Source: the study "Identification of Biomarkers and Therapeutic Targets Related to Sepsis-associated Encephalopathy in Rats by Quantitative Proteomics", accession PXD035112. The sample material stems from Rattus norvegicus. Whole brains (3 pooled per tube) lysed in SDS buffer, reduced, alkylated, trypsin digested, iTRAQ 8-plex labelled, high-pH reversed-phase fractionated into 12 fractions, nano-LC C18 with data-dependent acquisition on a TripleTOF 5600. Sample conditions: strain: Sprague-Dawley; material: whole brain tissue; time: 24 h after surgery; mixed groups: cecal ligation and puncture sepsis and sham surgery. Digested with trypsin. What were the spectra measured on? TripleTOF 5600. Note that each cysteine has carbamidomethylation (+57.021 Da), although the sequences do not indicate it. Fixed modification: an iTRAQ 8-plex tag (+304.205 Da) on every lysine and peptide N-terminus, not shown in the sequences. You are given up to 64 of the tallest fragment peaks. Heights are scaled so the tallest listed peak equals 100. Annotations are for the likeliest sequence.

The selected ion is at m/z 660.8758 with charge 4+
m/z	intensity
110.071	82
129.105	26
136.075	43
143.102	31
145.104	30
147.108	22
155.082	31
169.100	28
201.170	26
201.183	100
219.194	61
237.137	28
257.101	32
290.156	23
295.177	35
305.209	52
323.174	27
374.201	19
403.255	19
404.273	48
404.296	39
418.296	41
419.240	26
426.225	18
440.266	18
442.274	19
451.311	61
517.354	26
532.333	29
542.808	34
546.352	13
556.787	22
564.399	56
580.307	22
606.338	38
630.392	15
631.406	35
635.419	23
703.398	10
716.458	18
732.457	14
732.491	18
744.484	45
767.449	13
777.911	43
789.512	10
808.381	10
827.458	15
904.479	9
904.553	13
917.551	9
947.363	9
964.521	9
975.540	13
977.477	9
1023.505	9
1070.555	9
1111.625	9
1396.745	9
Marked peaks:
mz,ion
451.31,y1
564.40,y2
732.49,y4
789.51,y5
404.27,b1
517.35,b2
631.41,b3
744.48,b4
975.54,b6
606.34,b8^2
777.91,b11^2
827.46,b12^2
110.07,imm H
305.21,whole tag
Interpretation: VINICAHVLDDVTPGPAIK
Certainty: very high
Precursor mass error: -7.2 ppm
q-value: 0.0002
From protein: Huntingtin (Htt, G3V9P7)
Protein positions: 1151-1169
Species: Rattus norvegicus
Measured neutral mass: 2639.474 Da